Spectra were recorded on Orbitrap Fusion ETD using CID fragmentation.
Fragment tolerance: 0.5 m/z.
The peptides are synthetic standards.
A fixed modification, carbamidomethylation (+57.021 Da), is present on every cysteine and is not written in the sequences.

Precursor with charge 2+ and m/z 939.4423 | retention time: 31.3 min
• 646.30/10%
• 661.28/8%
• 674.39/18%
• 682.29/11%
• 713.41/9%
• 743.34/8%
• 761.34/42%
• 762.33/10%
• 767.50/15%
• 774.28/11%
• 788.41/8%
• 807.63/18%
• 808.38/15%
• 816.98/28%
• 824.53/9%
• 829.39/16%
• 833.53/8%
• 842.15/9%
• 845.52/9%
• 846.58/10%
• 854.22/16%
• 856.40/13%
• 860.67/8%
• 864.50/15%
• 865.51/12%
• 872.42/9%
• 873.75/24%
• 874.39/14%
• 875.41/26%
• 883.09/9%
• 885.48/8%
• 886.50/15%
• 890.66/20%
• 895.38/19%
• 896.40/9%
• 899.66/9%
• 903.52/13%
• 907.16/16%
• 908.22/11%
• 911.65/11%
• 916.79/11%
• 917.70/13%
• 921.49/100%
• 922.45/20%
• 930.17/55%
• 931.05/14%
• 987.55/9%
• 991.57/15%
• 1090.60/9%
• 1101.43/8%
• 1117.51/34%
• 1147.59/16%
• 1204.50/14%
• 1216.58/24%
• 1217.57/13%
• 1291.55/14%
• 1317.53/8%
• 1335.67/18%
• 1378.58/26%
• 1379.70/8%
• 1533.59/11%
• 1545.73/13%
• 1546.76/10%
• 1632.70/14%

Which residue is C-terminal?
L/I = leucine or isoleucine.

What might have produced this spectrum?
{"YGPEKVSPENDTSEVNL": "99%"}

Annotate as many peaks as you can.
ion	m/z
p-H2O++	930.17
b_7+	761.34
y_10+	1117.51
b_11+	1216.58
b_6+	674.39
y_15++	829.39
y_11+	1204.50
y_8-NH3+ or b_16++	874.39
b_15+	1632.70
b_11+ isotope	1217.57
b_14+	1533.59
a_6+	646.30
b_7+ isotope	762.33
b_9+	987.55
b_7-H2O+	743.34
b_12+	1317.53
b_10+	1101.43

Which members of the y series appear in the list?
y10, y11 and y15.